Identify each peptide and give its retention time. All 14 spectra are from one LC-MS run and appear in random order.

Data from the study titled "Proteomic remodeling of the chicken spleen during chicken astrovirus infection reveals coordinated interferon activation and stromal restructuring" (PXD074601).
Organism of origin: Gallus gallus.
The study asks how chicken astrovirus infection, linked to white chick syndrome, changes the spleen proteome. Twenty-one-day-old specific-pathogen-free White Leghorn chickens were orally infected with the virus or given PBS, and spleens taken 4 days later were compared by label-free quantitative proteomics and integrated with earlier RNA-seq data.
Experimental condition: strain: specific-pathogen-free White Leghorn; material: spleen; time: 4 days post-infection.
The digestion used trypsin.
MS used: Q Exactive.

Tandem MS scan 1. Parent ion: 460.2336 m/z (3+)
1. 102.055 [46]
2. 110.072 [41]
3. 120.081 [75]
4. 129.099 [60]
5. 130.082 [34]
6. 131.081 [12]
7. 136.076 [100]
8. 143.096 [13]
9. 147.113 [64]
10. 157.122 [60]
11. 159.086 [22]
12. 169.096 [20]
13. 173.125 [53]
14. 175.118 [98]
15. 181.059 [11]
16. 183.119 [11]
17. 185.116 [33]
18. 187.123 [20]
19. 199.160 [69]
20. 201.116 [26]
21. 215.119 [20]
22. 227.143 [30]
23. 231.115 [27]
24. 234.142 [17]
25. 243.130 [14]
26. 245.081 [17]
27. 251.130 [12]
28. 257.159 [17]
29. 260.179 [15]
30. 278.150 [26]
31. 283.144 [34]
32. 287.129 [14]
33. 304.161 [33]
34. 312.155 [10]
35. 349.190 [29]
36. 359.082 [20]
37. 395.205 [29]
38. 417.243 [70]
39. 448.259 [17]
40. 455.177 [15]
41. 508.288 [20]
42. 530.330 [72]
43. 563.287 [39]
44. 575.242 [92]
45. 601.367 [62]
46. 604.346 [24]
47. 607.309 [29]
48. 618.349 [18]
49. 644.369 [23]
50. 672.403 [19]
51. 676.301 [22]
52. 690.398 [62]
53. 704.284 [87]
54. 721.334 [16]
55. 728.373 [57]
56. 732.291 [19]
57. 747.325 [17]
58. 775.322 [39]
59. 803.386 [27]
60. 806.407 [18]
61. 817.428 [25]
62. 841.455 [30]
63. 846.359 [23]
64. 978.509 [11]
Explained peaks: 175.118 = y1 | 395.205 = y3 | 508.288 = y4 | 728.373 = y6 | 841.455 = y7 | 978.509 = y8 | 131.081 = a2 | 110.072 = imm H | 136.076 = imm Y
Proposed peptide: TGNQHLGYLYGR
Match probability: 99%
Close rivals: nothing close
Eluted at 49.8 min

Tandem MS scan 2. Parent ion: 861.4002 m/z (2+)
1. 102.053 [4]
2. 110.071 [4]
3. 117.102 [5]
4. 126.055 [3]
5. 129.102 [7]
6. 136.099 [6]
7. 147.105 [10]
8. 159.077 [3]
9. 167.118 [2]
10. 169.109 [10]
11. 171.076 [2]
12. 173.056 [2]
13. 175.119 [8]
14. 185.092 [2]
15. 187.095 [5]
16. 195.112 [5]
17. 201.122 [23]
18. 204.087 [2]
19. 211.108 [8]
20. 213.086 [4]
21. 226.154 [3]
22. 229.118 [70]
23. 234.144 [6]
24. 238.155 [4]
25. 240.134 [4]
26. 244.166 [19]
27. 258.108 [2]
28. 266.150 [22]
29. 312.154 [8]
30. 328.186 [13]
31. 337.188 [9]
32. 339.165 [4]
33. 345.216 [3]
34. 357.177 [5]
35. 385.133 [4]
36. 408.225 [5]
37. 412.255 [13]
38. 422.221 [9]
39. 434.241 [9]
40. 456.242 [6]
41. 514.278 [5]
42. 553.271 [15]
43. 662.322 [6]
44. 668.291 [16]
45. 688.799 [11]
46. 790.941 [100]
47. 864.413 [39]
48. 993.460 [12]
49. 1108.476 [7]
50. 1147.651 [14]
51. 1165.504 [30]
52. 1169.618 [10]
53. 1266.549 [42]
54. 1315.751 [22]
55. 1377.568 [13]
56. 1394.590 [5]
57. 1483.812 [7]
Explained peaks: 234.144 = y2 | 422.221 = y4 | 553.271 = y5 | 668.291 = y6 | 864.413 = y8 | 993.460 = y9 | 1108.476 = y10 | 1165.504 = y11 | 1266.549 = y12 | 1394.590 = y13 | 229.118 = b2 | 328.186 = b3 | 456.242 = b4 | 129.102 = y1-18 | 1377.568 = y13-17 | 688.799 = y13-18^2 | 211.108 = b2-18 | 201.122 = a2 | 159.077 = internal TG | 173.056 = internal GD | 312.154 = internal PVD | 339.165 = internal EVQ-18 | 357.177 = internal EVQ
Proposed peptide: VEVQTGDEPVDMSTSK
Match probability: 99%
Close rivals: nothing close
Eluted at 56.7 min

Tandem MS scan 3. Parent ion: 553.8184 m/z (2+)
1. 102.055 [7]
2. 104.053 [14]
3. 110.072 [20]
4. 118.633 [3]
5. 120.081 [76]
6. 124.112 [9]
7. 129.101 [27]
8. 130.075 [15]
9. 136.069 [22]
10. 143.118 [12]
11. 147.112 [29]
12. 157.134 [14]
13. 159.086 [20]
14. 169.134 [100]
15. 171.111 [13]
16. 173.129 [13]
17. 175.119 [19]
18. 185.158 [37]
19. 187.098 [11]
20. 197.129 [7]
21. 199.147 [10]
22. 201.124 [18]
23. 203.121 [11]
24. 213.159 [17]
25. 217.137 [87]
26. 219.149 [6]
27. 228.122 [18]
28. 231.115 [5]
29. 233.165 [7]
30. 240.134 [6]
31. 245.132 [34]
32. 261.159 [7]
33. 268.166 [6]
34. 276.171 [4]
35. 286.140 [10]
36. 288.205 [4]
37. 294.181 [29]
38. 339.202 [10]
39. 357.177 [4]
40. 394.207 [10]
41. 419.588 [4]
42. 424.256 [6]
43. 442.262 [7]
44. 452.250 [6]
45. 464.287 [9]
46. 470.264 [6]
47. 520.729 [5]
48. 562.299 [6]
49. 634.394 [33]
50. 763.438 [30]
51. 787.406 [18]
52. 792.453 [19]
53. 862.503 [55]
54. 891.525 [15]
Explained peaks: 147.112 = y1 | 294.181 = y2 | 464.287 = y4 | 634.394 = y6 | 763.438 = y7 | 862.503 = y8 | 245.132 = b2 | 129.101 = y1-18 | 276.171 = y2-18 | 217.137 = a2 | 143.118 = internal GL-28 | 171.111 = internal GL | 203.121 = internal MV-28 | 231.115 = internal MV | 233.165 = internal IF-28 | 261.159 = internal IF | 286.140 = internal VEG | 357.177 = internal EGLG | 102.055 = imm E | 104.053 = imm M | 120.081 = imm F
Proposed peptide: LMVEGLGIFK
Match probability: 99%
Close rivals: nothing close
Eluted at 137.3 min

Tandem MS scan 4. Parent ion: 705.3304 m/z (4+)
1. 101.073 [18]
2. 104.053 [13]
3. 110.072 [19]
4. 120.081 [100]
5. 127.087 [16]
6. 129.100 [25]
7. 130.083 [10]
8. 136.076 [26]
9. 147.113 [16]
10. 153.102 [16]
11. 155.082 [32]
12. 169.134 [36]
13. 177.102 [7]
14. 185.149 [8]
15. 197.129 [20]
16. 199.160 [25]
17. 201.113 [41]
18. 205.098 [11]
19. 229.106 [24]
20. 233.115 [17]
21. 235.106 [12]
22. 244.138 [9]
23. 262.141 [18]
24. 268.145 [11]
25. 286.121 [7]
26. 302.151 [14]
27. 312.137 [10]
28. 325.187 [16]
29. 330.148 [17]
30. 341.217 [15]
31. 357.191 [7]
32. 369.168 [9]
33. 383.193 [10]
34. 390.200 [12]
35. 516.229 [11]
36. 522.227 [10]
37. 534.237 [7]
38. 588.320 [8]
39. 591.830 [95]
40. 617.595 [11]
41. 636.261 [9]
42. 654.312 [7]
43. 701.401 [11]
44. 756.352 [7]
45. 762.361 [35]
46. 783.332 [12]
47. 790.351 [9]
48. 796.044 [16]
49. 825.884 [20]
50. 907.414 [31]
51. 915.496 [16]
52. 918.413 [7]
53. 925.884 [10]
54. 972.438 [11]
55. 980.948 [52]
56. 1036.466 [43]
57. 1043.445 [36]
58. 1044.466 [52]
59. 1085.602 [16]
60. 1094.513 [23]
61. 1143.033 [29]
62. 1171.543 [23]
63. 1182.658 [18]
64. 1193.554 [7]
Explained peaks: 147.113 = y1 | 262.141 = y2 | 522.227 = y4 | 636.261 = y5 | 783.332 = y6 | 1043.445 = y8 | 1171.543 = y9 | 825.884 = y13^2 | 907.414 = y14^2 | 980.948 = y15^2 | 654.312 = y15^3 | 1094.513 = y17^2 | 1143.033 = y18^2 | 762.361 = y18^3 | 1193.554 = y19^2 | 796.044 = y19^3 | 205.098 = b2 | 302.151 = b3 | 534.237 = b5 | 972.438 = y15-17^2 | 1036.466 = y16-17^2 | 516.229 = b5-18 | 177.102 = a2 | 127.087 = internal GP-28 | 155.082 = internal GP | 169.134 = internal PV-28 | 197.129 = internal PV | 286.121 = internal GPM | 312.137 = internal PMT-18 | 325.187 = internal PVQ | 330.148 = internal PMT | 104.053 = imm M | 110.072 = imm H | 120.081 = imm F | 136.076 = imm Y
Proposed peptide: FGPMTPVQFYNEHVKPYFNMEDK
Match probability: 99%
Close rivals: nothing close
Eluted at 144.9 min

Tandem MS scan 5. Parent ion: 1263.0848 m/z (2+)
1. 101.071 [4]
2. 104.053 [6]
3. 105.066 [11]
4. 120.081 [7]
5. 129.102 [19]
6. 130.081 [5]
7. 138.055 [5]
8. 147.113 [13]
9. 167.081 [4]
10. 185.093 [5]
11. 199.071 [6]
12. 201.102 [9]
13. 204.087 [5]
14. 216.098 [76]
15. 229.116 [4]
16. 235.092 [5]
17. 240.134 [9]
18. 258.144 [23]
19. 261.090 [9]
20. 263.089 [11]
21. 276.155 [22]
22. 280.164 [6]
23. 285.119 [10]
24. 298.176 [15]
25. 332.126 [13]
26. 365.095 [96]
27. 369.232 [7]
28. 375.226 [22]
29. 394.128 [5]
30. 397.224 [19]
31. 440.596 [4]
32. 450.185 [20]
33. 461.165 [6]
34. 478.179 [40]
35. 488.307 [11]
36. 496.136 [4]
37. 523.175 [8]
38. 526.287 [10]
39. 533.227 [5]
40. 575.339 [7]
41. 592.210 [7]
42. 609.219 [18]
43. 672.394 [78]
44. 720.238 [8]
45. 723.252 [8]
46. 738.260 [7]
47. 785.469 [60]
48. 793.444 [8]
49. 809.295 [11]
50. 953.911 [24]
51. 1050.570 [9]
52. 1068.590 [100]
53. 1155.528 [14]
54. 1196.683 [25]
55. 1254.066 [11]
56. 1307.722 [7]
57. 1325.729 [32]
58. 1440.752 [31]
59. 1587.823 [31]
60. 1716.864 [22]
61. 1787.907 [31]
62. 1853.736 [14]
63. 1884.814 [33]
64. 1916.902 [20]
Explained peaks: 147.113 = y1 | 276.155 = y2 | 375.226 = y3 | 488.307 = y4 | 575.339 = y5 | 672.394 = y6 | 785.469 = y7 | 1068.590 = y10 | 1196.683 = y11 | 1325.729 = y12 | 1440.752 = y13 | 1587.823 = y14 | 1716.864 = y15 | 1787.907 = y16 | 1155.528 = y20^2 | 216.098 = b2 | 365.095 = b3 | 478.179 = b4 | 609.219 = b5 | 738.260 = b6 | 809.295 = b7 | 129.102 = y1-18 | 258.144 = y2-18 | 1050.570 = y10-18 | 1307.722 = y12-18 | 199.071 = b2-17 | 450.185 = a4 | 1254.066 = prec-18^2 | 167.081 = internal PS-18 | 185.093 = internal PS | 229.116 = internal DL | 235.092 = internal C[Methylthio]I-28 | 261.090 = internal ME | 263.089 = internal C[Methylthio]I | 280.164 = internal LPS-18 | 298.176 = internal LPS | 332.126 = internal MEA | 394.128 = internal C[Methylthio]IM | 526.287 = internal PSLVE | 101.071 = imm Q | 104.053 = imm M | 120.081 = imm F
Proposed peptide: SQC[Methylthio]IMEAEFDEKPADLPSLVEK
Match probability: 99%
Close rivals: nothing close
Eluted at 132.1 min

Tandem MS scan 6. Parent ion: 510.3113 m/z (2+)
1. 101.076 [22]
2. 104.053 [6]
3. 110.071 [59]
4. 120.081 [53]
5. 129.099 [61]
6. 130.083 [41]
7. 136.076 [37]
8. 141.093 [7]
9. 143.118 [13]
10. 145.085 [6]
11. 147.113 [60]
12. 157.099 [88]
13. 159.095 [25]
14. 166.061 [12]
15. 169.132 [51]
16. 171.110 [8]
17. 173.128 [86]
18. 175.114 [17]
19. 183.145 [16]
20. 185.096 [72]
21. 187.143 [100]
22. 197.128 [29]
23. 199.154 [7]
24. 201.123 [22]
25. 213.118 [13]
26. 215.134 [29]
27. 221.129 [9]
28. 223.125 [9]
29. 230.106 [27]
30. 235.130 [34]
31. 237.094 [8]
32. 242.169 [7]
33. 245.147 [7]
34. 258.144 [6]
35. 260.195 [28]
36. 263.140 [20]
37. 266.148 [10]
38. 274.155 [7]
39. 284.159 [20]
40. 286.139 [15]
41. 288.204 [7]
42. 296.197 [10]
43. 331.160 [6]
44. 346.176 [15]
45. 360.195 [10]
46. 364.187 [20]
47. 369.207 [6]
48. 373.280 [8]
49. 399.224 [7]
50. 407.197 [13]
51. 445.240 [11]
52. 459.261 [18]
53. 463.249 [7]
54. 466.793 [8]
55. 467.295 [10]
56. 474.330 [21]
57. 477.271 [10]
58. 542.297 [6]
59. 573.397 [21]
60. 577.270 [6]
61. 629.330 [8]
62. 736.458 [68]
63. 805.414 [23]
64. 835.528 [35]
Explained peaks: 147.113 = y1 | 260.195 = y2 | 373.280 = y3 | 474.330 = y4 | 573.397 = y5 | 736.458 = y6 | 835.528 = y7 | 466.793 = y8^2 | 284.159 = b3 | 266.148 = b3-18 | 629.330 = b6-18 | 157.099 = a2 | 346.176 = internal YVT-18 | 364.187 = internal YVT | 459.261 = internal PVYV | 477.271 = internal YVTI | 136.076 = imm Y | 467.295 = y8^2 isotope
Proposed peptide: SPVYVTILK
Match probability: 99%
Close rivals: nothing close
Eluted at 86.5 min

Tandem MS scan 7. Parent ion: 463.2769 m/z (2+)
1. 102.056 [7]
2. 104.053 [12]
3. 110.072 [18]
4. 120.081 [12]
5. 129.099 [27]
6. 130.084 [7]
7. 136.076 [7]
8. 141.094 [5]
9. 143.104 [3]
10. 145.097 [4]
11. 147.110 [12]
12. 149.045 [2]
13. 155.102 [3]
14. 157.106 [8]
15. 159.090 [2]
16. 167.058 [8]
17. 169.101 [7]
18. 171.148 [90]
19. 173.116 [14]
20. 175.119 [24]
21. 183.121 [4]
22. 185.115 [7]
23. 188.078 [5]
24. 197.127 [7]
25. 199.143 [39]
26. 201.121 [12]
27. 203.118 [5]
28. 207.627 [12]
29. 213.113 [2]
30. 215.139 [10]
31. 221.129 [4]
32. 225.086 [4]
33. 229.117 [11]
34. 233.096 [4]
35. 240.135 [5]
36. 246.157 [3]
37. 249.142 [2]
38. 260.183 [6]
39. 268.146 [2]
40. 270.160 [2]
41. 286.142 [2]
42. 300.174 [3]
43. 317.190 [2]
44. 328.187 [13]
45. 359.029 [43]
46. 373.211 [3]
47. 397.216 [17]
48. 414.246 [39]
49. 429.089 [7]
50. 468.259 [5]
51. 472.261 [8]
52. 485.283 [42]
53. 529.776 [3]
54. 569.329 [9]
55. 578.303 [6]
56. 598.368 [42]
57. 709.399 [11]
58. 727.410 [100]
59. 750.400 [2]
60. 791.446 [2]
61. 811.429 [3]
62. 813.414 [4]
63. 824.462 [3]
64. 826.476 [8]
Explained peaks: 175.119 = y1 | 246.157 = y2 | 317.190 = y3 | 414.246 = y4 | 207.627 = y4^2 | 485.283 = y5 | 598.368 = y6 | 727.410 = y7 | 826.476 = y8 | 199.143 = b2 | 328.187 = b3 | 397.216 = y4-17 | 468.259 = y5-17 | 709.399 = y7-18 | 171.148 = a2 | 229.117 = internal VE | 240.135 = internal APA | 102.056 = imm E
Proposed peptide: VVEIAPAAR
Match probability: 99%
Close rivals: nothing close
Eluted at 40.7 min

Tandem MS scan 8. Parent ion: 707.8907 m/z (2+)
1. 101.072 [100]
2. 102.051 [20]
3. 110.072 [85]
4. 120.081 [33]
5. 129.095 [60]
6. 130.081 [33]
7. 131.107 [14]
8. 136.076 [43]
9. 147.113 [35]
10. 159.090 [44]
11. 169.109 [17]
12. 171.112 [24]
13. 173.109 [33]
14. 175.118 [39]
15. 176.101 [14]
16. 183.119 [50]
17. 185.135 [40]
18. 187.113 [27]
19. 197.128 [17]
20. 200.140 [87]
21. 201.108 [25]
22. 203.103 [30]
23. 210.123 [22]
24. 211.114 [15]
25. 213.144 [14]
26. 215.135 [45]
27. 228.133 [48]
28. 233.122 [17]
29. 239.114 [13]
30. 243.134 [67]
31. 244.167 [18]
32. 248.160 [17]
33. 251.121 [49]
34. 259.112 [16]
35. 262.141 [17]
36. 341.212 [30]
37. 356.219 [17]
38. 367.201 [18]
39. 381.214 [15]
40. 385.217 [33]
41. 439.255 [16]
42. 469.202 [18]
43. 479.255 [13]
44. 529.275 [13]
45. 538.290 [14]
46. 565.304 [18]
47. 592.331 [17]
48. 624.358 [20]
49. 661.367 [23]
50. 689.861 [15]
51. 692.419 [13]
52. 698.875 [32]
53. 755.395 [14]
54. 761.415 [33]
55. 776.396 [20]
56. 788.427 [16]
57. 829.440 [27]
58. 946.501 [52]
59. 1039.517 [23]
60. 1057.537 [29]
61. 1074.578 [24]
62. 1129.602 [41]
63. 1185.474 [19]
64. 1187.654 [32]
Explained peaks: 147.113 = y1 | 248.160 = y2 | 385.217 = y3 | 661.367 = y5 | 776.396 = y6 | 946.501 = y8 | 1074.578 = y9 | 1187.654 = y10 | 228.133 = b2 | 341.212 = b3 | 1057.537 = y9-17 | 529.275 = y9-17^2 | 210.123 = b2-18 | 101.072 = a1 | 200.140 = a2 | 698.875 = prec-18^2 | 110.072 = imm H | 136.076 = imm Y
Proposed peptide: QVLQGLDYLHTK
Match probability: 99%
Close rivals: nothing close
Eluted at 81.3 min

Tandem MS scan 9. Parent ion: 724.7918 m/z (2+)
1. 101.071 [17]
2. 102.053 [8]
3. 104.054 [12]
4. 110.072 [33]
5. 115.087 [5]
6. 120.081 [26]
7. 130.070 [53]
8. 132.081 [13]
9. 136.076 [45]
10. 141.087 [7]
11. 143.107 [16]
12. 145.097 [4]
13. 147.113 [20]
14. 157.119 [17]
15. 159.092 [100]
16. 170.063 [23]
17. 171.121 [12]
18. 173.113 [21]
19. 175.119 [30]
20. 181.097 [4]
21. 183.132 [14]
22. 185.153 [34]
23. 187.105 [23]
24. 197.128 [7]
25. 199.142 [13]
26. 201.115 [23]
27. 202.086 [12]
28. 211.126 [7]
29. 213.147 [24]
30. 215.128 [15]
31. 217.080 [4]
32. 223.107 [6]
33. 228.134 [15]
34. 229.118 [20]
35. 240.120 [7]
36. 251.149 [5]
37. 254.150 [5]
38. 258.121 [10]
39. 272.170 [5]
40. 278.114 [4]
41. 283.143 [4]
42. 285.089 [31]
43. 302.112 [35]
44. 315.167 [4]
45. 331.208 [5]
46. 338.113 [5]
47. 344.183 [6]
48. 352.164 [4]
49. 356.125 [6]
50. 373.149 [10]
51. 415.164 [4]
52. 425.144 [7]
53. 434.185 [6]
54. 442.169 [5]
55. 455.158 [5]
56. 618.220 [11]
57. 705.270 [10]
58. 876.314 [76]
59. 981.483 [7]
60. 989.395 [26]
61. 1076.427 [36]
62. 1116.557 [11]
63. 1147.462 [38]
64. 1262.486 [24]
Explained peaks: 175.119 = y1 | 455.158 = y3 | 618.220 = y4 | 876.314 = y7 | 989.395 = y8 | 1076.427 = y9 | 1147.462 = y10 | 1262.486 = y11 | 302.112 = b2 | 373.149 = b3 | 442.169 = b4-18 | 104.054 = imm M | 136.076 = imm Y | 159.092 = imm W
Proposed peptide: WDASLGNSYMC[Methylthio]R
Match probability: 99%
Close rivals: nothing close
Eluted at 107.4 min

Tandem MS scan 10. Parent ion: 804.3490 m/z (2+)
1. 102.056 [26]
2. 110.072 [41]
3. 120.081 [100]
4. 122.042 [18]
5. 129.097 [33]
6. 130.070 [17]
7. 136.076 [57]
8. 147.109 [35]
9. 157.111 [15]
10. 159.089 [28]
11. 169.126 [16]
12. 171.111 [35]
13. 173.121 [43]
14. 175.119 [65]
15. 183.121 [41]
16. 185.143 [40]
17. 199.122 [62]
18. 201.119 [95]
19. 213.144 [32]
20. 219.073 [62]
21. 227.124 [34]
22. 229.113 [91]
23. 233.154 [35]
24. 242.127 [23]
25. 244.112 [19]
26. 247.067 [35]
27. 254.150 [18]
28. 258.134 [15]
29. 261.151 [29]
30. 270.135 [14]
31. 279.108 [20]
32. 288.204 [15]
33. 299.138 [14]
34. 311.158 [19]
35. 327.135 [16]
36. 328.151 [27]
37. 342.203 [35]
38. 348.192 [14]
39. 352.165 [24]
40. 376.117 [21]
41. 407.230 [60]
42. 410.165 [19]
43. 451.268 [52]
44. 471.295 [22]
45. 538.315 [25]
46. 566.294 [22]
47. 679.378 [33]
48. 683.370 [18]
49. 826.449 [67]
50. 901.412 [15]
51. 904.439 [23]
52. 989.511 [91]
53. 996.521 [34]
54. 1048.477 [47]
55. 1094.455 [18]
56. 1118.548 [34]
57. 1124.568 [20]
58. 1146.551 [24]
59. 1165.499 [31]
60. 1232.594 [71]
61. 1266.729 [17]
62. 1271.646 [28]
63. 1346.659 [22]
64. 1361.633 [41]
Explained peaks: 175.119 = y1 | 288.204 = y2 | 451.268 = y3 | 566.294 = y4 | 679.378 = y5 | 826.449 = y6 | 989.511 = y7 | 1118.548 = y8 | 1232.594 = y9 | 1361.633 = y10 | 102.056 = imm E | 120.081 = imm F | 136.076 = imm Y
Proposed peptide: C[Methylthio]PENEYFLDYIR
Match probability: 99%
Close rivals: nothing close
Eluted at 130.8 min

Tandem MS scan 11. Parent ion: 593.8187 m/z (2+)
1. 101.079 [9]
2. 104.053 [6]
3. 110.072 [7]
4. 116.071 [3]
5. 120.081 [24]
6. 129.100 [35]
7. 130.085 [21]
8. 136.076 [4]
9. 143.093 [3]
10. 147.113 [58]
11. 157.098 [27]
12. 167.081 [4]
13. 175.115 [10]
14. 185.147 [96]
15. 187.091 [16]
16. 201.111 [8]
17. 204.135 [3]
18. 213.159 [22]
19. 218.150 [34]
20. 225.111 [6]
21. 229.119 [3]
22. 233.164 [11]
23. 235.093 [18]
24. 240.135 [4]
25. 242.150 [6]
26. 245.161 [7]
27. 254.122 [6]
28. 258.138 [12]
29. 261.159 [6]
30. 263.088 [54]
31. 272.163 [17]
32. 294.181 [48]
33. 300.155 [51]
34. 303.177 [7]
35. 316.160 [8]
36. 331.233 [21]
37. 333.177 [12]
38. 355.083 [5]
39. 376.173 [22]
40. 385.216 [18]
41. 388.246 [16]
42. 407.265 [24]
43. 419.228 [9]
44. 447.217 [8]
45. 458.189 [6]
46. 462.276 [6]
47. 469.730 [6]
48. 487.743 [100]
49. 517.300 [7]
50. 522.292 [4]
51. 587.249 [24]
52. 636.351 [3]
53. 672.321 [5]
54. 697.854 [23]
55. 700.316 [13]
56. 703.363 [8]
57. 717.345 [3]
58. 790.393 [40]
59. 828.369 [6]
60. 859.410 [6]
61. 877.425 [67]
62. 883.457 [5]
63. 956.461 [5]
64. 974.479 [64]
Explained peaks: 147.113 = y1 | 517.300 = y4 | 703.363 = y6 | 790.393 = y7 | 877.425 = y8 | 974.479 = y9 | 487.743 = y9^2 | 213.159 = b2 | 130.085 = y1-17 | 859.410 = y8-18 | 956.461 = y9-18 | 458.189 = internal PSSDA
Proposed peptide: IVPSSDAELQK
Match probability: 99%
Close rivals: nothing close
Eluted at 39.5 min

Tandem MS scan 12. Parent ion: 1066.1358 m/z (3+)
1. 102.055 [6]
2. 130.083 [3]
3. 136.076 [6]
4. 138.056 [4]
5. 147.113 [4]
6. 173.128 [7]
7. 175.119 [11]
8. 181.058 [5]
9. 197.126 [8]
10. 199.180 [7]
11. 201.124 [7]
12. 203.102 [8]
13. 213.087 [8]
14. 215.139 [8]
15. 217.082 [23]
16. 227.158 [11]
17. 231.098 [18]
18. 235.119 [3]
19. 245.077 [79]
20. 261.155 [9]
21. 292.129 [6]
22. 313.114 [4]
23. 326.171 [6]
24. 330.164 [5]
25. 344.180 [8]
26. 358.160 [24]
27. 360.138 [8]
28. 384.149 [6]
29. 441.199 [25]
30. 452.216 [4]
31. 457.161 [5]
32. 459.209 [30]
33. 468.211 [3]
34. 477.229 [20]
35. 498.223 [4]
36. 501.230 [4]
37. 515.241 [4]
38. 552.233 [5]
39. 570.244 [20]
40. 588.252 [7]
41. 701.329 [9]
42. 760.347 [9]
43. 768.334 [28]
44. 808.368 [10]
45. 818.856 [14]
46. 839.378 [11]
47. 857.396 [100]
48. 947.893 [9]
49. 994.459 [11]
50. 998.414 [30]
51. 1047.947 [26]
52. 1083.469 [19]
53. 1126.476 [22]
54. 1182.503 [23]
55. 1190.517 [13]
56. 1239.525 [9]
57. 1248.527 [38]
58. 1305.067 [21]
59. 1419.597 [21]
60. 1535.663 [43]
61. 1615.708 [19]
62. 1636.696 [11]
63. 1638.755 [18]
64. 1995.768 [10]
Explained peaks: 147.113 = y1 | 261.155 = y2 | 477.229 = y4 | 760.347 = y7 | 857.396 = y8 | 994.459 = y9 | 1535.663 = y14 | 768.334 = y14^2 | 1636.696 = y15 | 818.856 = y15^2 | 947.893 = y17^2 | 998.414 = y18^2 | 1047.947 = y19^2 | 1083.469 = y20^2 | 1248.527 = y23^2 | 1305.067 = y24^2 | 245.077 = b2 | 358.160 = b3 | 459.209 = b4 | 588.252 = b5 | 701.329 = b6 | 839.378 = y8-18 | 1182.503 = y22-17^2 | 1239.525 = y23-18^2 | 441.199 = b4-18 | 570.244 = b5-18 | 217.082 = a2 | 330.164 = a3 | 173.128 = internal VT-28 | 197.126 = internal LT-18 | 201.124 = internal VT | 203.102 = internal TE-28 | 213.087 = internal TE-18 | 215.139 = internal LT | 231.098 = internal TE | 235.119 = internal HP | 326.171 = internal ELT-18 | 344.180 = internal ELT | 360.138 = internal TEE | 468.211 = internal PPADS | 102.055 = imm E
Proposed peptide: DELTELDQSAVTEETPEGEEHPPADSENK
Match probability: 99%
Close rivals: nothing close
Eluted at 84.5 min

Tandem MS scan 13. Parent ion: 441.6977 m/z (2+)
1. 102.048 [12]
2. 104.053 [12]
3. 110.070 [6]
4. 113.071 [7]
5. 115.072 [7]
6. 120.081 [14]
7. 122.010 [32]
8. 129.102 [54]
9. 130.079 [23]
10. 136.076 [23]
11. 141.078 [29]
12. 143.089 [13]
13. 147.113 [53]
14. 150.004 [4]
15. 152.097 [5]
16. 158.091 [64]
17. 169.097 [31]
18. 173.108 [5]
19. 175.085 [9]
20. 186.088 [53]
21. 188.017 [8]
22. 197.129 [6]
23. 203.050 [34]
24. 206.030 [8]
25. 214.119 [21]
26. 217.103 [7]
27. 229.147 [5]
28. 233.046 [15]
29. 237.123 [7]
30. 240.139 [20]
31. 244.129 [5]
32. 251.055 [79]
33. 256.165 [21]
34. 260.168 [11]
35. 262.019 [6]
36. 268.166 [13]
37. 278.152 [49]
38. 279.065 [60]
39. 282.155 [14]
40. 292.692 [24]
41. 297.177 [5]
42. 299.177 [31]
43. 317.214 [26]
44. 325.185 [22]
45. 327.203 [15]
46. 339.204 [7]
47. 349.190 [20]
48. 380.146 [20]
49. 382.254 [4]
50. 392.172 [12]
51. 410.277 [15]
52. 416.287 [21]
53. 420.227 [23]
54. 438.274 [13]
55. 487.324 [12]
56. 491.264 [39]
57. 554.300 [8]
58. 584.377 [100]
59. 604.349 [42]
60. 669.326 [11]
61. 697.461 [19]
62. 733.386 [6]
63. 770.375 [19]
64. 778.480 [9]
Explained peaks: 147.113 = y1 | 278.152 = y2 | 349.190 = y3 | 420.227 = y4 | 491.264 = y5 | 604.349 = y6 | 733.386 = y7 | 129.102 = y1-18 | 122.010 = a1 | 214.119 = internal AAA | 256.165 = internal LAA | 327.203 = internal LAAA | 104.053 = imm M
Proposed peptide: C[Methylthio]ELAAAMK
Match probability: 99%
Close rivals: nothing close
Probable co-eluting peptide: NALPAVGLK (2+), giving 186.088 = b2 | 416.287 = y4 | 487.324 = y5 | 584.377 = y6 | 697.461 = y7
Eluted at 64.1 min

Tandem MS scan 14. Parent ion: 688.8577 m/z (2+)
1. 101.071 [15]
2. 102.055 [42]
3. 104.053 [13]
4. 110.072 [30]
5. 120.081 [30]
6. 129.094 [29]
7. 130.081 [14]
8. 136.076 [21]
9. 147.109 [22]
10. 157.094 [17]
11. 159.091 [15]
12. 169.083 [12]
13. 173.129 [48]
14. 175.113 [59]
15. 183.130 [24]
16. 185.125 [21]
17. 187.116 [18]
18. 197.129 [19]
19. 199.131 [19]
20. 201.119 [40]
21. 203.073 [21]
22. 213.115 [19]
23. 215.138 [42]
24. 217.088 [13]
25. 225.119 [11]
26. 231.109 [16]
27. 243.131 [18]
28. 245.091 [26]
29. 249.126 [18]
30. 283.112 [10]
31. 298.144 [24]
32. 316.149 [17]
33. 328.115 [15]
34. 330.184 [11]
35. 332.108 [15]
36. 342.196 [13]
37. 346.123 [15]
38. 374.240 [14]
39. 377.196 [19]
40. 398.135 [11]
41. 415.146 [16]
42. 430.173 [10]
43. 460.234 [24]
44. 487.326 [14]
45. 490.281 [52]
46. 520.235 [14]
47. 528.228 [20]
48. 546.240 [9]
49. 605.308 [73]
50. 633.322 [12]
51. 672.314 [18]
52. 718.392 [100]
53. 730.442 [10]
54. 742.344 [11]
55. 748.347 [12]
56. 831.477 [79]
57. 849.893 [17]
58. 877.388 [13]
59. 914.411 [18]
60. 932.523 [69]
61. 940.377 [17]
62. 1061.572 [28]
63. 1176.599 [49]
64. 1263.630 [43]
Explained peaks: 377.196 = y3 | 490.281 = y4 | 605.308 = y5 | 718.392 = y6 | 831.477 = y7 | 932.523 = y8 | 1061.572 = y9 | 1176.599 = y10 | 1263.630 = y11 | 316.149 = b3 | 546.240 = b5 | 298.144 = b3-18 | 528.228 = b5-18 | 173.129 = a2 | 197.129 = internal TL-18 | 215.138 = internal TL | 328.115 = internal DET-18 | 332.108 = internal SDE | 346.123 = internal DET | 102.055 = imm E | 104.053 = imm M
Proposed peptide: LSDETLIDIMAR
Match probability: 99%
Close rivals: nothing close
Eluted at 128.9 min